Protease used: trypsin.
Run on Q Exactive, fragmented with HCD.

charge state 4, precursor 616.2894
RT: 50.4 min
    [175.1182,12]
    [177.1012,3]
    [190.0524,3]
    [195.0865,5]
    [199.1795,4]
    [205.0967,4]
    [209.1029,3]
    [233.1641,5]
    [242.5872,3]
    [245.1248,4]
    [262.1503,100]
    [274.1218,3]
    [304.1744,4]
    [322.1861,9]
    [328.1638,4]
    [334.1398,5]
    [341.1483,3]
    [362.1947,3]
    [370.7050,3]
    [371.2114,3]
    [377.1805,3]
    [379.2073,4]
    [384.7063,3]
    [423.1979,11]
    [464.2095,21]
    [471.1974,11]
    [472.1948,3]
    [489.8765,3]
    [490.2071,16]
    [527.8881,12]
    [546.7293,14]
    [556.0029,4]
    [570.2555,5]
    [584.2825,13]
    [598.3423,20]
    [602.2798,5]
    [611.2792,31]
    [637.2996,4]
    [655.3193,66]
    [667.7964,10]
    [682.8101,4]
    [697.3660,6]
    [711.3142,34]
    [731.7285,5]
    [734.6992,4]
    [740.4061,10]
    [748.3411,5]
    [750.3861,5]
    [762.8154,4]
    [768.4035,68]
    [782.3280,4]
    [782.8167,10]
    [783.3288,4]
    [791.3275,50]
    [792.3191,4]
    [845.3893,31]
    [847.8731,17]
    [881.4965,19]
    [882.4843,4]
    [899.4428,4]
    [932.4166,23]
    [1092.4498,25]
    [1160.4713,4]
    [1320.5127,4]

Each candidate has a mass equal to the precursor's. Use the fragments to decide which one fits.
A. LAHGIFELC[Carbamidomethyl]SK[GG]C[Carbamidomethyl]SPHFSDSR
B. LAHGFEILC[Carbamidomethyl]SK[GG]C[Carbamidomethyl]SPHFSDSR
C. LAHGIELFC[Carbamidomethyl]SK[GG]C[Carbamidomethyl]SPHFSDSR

B
Compare the matched b and y ions: 21 for A, 23 for B and 18 for C.

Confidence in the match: confident
Annotation: 175.12 (y(1)) | 262.15 (y(2)) | 377.18 (y(3)) | 464.21 (y(4)) | 611.28 (y(5)) | 748.34 (y(6)) | 845.39 (y(7)) | 423.20 (y(7)^2) | 932.42 (y(8)) | 1092.45 (y(9)) | 546.73 (y(9)^2) | 667.80 (y(10)^2) | 711.31 (y(11)^2) | 791.33 (y(12)^2) | 527.89 (y(12)^3) | 847.87 (y(13)^2) | 570.26 (y(18)^4) | 322.19 (b(3)) | 379.21 (b(4)) | 655.32 (b(6)) | 328.16 (b(6)^2) | 768.40 (b(7)) | 384.71 (b(7)^2) | 881.50 (b(8)) | 245.12 (y(2)-NH3) | 782.33 (y(12)-H2O^2) | 782.82 (y(12)-NH3^2) | 304.17 (b(3)-H2O) | 637.30 (b(6)-H2O) | 750.39 (b(7)-H2O) | 740.41 (a(7)) | 177.10 (int GF-CO) | 195.09 (int HG) | 205.10 (int GF) | 209.10 (int AH) | 274.12 (int LC[Carbamidomethyl]) | 334.14 (int GFE) | 471.20 (int HGFE) | 472.19 (int C[Carbamidomethyl]SK[GG]-H2O) | 490.21 (int C[Carbamidomethyl]SK[GG])